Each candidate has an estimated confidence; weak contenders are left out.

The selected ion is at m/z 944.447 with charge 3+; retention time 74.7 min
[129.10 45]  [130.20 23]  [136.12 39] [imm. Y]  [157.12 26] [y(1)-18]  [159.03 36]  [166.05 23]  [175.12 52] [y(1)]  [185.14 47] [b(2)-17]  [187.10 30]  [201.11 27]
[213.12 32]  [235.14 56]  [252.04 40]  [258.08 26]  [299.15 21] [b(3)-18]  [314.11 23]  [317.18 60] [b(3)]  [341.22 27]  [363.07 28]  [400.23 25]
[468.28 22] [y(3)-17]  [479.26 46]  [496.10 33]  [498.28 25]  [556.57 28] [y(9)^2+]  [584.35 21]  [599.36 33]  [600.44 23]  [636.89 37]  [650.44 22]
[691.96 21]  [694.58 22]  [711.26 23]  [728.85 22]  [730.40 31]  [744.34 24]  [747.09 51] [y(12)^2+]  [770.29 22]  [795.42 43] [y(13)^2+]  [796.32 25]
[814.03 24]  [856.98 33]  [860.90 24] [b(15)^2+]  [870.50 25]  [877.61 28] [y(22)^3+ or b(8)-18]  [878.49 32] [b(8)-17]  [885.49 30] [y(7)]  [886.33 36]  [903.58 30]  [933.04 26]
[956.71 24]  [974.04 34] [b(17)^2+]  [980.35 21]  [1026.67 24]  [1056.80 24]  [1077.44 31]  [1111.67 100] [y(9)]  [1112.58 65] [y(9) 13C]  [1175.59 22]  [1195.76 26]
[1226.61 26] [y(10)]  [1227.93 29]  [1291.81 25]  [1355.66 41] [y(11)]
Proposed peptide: SNDLTIHNTFVPHEDPEESLAFYR
Probability correct: 0.90
Other candidates: none in contention
PTMs: none
Formula: C126H183N33O42
Calculated mass: 2830.3198 Da
Explained intensity: 38%
Backbone bonds with an ion: 8 of 23
Species: Mycolicibacterium smegmatis
Order taken from the database: S1-D3, L4-V11, P16-E17, E18-Y23

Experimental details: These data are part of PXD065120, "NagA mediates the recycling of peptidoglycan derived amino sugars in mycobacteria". In terms of species, the sample is from Mycolicibacterium smegmatis. Sample conditions: material: whole cells; medium: Middlebrook 7H9; time: mid-exponential phase (OD600 0.8); genotype: wild type. The protease here was trypsin. MS instrument: Orbitrap Fusion. Fragment masses are of low resolution, good to about 0.5 m/z.